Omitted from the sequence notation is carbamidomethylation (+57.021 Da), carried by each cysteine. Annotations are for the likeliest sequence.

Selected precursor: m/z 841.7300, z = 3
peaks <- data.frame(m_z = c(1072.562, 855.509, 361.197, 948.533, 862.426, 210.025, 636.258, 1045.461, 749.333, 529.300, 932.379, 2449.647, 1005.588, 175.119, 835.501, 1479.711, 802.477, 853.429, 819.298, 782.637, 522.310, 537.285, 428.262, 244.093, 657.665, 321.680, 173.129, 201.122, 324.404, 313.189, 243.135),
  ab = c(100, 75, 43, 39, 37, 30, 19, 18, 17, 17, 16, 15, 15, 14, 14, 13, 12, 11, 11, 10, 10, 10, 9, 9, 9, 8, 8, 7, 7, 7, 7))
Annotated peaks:
mz,ion
175.119,y1
361.197,y2
636.258,y4
749.333,y5
862.426,y6
1072.562,y8
819.298,b7
932.379,b8
1045.461,b9
244.093,int NE
Candidate peptides: {"IM(+15.99)DCPADLIYNEPLLICDWR": "good, 90%"}
Modifications: oxidation on M2
Chemical formula: C111H171N27O34S3
Theoretical neutral mass: 2522.1644 Da
Error: +1.5 ppm
Intensity explained: 46%
Bond coverage: 9 of 19
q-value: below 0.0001
From protein: Chondroitin proteoglycan-2 (cpg-2, P41996)
Position in protein: 51-70
Neutral mass: 2522.168 Da
Stretches of unproven order: I1-D7, Y10-E12, P13-L14, C17-D18

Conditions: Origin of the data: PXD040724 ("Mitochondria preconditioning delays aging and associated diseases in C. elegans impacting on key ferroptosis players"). Source species: Caenorhabditis elegans. The study asks whether mild iron depletion, through frataxin silencing or the iron chelator bipyridine, protects C. elegans against hypoxia-, age- and proteotoxicity-induced neuromuscular decline, possibly by counteracting ferroptosis. Proteomics of worm lysates was used to examine the mechanism. Recorded for this sample: material: whole worms; extract: tryptic digest of worm lysate. The protease used was trypsin. What were the spectra measured on? Q Exactive.